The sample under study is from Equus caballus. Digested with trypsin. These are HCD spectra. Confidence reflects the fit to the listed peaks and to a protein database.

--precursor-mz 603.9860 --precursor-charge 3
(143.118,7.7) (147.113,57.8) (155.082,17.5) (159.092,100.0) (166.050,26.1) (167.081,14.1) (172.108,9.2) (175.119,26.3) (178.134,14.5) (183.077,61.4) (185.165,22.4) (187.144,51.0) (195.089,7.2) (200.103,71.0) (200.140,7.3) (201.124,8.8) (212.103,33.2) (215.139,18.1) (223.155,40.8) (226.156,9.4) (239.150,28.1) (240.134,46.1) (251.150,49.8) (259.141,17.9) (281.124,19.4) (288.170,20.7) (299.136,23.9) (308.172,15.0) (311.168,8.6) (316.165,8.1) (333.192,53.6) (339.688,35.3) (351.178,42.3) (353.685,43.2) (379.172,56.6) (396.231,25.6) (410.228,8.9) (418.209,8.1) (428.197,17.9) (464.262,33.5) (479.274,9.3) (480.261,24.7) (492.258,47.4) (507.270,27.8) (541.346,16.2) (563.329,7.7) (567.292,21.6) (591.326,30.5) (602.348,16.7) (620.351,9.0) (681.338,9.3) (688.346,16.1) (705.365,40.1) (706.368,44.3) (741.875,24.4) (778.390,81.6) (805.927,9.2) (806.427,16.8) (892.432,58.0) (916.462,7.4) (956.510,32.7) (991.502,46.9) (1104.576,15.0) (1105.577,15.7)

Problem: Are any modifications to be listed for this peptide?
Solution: No, nothing to report.

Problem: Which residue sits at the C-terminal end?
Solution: The residue is lysine (K).

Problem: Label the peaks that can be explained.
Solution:
147.113  y1
159.092  imm(W)
172.108  a2
183.077  b2-NH3
195.089  GH internal
200.103  b2
212.103  NP internal
223.155  HL-CO internal
226.156  KP internal
251.150  HL internal
281.124  PNS-H2O internal
299.136  PNS internal
308.172  GHL internal
311.168  b3-NH3
316.165  y2-NH3
333.192  y2
353.685  b7^2+
379.172  PSGH internal
410.228  b8^2+
464.262  HLVN internal
480.261  y3
492.258  PSGHL internal
567.292  y4
591.326  PSGHLV internal
681.338  y5
688.346  b7-H2O
706.368  b7
741.875  y13^2+
778.390  y6
805.927  y14^2+
806.427  y14^2+ M+1
892.432  y7
991.502  y8
1104.576  y9
1105.577  y9 M+1

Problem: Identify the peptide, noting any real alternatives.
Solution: AQKPSGHLVNPNSFWK
Probability correct: 0.99

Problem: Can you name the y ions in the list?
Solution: y1, y2, y3, y4, y5, y6, y7, y8, y9, y13 and y14.

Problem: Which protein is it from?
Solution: UDP-GlcNAc:betaGal beta-1,3-N-acetylglucosaminyltransferase 7 (B3GNT7, A0A9L0TIB7), residues 160 to 175.